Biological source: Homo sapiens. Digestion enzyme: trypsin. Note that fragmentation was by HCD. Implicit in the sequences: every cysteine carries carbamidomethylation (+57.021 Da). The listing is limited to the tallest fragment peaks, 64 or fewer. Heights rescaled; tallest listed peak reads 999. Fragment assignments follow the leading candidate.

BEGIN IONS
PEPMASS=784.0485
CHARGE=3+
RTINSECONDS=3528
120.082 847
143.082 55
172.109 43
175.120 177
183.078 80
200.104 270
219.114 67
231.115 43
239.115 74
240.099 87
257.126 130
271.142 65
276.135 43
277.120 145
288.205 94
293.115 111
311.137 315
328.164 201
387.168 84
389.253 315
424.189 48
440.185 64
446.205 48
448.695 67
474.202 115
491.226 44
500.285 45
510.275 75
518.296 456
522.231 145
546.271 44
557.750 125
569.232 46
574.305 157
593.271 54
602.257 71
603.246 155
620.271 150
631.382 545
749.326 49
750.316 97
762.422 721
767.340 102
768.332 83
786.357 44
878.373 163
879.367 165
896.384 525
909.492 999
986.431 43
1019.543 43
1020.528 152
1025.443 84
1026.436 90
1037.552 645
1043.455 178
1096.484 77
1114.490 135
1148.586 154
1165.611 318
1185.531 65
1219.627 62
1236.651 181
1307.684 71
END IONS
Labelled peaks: imm. F at 120.082, int AA at 143.082, a2 at 172.109, y1 at 175.120, b2-NH3 at 183.078, b2 at 200.104, int FA at 219.114, int QQ at 257.126, int AAQ at 271.142, int QF at 276.135, int EF at 277.120, y2 at 288.205, int YE at 293.115, b3-NH3 at 311.137, b3 at 328.164, y3 at 389.253, int FEF at 424.189, int YEF at 440.185, b4-NH3 at 474.202, b4 at 491.226, y4-H2O at 500.285, y8-H2O^2 at 510.275, y4 at 518.296, int YEFE at 569.232, y9-H2O^2 at 574.305, b5-H2O at 602.257, b5-NH3 at 603.246, b5 at 620.271, y5 at 631.382, b6-H2O at 749.326, b6-NH3 at 750.316, y6 at 762.422, b6 at 767.340, b7-H2O at 878.373, b7 at 896.384, y7 at 909.492, y8-H2O at 1019.543, y8-NH3 at 1020.528, b8-H2O at 1025.443, b8-NH3 at 1026.436, y8 at 1037.552, b8 at 1043.455, b9-H2O at 1096.484, b9 at 1114.490, y9-NH3 at 1148.586, y9 at 1165.611, b10 at 1185.531, y10-NH3 at 1219.627, y10 at 1236.651, y11 at 1307.684
First choice: QAQYEFEFAAQQFMLETLR - 99%
Mods: none
Theoretical neutral mass: 2349.1100 Da
Error: +5.8 ppm
Explained intensity: 90%